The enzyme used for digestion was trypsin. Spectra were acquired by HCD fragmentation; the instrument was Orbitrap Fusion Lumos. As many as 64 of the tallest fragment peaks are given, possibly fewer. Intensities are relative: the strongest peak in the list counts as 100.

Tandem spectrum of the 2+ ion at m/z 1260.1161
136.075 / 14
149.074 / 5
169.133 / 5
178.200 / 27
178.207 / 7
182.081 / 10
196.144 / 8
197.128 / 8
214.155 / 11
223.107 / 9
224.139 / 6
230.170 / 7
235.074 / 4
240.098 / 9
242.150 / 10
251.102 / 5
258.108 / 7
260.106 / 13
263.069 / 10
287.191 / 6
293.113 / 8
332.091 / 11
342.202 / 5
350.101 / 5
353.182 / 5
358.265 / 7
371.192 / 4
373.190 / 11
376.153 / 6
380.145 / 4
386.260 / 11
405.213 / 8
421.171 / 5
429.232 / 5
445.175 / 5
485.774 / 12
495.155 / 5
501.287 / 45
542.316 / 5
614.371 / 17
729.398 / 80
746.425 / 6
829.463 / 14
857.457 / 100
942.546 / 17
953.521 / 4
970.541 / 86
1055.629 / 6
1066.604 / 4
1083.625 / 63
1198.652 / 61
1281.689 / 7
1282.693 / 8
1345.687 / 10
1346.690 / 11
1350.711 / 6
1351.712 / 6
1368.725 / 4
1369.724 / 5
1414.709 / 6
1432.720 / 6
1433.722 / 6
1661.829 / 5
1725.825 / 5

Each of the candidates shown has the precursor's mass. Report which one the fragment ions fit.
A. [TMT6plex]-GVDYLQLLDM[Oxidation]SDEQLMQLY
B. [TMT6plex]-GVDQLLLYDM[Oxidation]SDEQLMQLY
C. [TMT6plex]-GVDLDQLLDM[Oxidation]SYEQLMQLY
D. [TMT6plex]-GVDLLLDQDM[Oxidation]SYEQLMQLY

C

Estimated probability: 0.99
Marked peaks: {"136.075": "immonium Y", "182.081": "y1", "214.155": "int QL-CO", "223.107": "int SY-CO", "230.170": "tag ion", "235.074": "int M[Oxidation]S", "240.098": "int EQ-H2O", "242.150": "int QL", "251.102": "int SY", "258.108": "int EQ", "260.106": "int MQ", "263.069": "int DM[Oxidation]", "287.191": "b1", "293.113": "int YE", "332.091": "int DM[Oxidation]S-H2O", "342.202": "int LLD", "350.101": "int DM[Oxidation]S", "353.182": "int EQL-H2O", "358.265": "a2", "371.192": "int EQL", "373.190": "int QLM", "376.153": "int LDM[Oxidation]", "380.145": "int SYE", "386.260": "b2", "405.213": "y3-H2O", "421.171": "int YEQ", "501.287": "b3", "614.371": "b4", "729.398": "b5", "829.463": "a6", "857.457": "b6", "942.546": "a7", "953.521": "b7-NH3", "970.541": "b7", "1055.629": "a8", "1066.604": "b8-NH3", "1083.625": "b8", "1198.652": "b9", "1281.689": "b10-CH4SO", "1282.693": "b10-CH4SO+i", "1345.687": "b10", "1346.690": "b10+i", "1368.725": "b11-CH4SO", "1369.724": "b11-CH4SO+i", "1414.709": "b11-H2O", "1432.720": "b11", "1433.722": "b11+i"}